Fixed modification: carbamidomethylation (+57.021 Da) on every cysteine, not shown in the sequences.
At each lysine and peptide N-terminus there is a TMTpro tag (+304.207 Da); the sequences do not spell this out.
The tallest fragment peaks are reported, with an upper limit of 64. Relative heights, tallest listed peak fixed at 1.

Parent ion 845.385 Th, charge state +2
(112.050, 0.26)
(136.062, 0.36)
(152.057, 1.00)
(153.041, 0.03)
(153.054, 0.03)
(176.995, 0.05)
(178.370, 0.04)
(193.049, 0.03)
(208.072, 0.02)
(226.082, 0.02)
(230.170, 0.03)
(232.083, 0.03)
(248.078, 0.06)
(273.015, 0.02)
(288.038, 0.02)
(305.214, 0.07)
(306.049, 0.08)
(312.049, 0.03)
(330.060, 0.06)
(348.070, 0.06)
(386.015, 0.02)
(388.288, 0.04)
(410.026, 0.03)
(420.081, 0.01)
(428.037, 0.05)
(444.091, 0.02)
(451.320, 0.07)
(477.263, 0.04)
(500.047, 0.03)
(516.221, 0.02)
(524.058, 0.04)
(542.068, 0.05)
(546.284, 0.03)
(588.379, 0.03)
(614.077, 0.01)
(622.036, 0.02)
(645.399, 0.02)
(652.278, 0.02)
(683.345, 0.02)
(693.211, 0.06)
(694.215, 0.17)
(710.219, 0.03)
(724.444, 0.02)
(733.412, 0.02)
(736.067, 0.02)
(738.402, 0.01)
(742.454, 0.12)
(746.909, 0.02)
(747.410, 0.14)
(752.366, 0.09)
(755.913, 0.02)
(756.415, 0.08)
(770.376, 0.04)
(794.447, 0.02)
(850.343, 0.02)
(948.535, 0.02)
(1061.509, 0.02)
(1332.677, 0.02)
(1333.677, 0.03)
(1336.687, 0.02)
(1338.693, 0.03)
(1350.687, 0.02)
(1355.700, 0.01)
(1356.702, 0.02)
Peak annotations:
| m/z | ion |
|---|---|
| 742.45 | y4 |
| 305.21 | intact tag |
| 451.32 | y1 |
| 477.26 | b2 |
| 588.38 | y2 |
| 546.28 | b3-H3PO4 |
| 683.35 | b4-H3PO4 |
| 948.54 | y6-H3PO4 |
| 724.44 | y4-H2O |
| 850.34 | b5-H3PO4 |
| 645.40 | y3 |
Proposed peptide: GDS[Phospho]HS[Phospho]PGHK
ID confidence: 90%
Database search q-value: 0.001; Source protein: Serine/arginine repetitive matrix protein 2 (Srrm2, Q8BTI8); Precursor neutral mass: 1688.755 Da; Order not shown by the fragments: G1-D2, S3-S5

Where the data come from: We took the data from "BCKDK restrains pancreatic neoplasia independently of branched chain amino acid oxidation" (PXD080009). The material is from Mus musculus. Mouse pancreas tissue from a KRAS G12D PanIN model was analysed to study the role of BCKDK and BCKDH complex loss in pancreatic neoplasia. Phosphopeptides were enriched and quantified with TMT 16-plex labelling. Conditions of this sample: material: pancreas tissue; extract: phosphopeptide enrichment (Fe-NTA). Proteolysis was carried out with trypsin. Fragmentation: HCD; instrument: Orbitrap Fusion Lumos.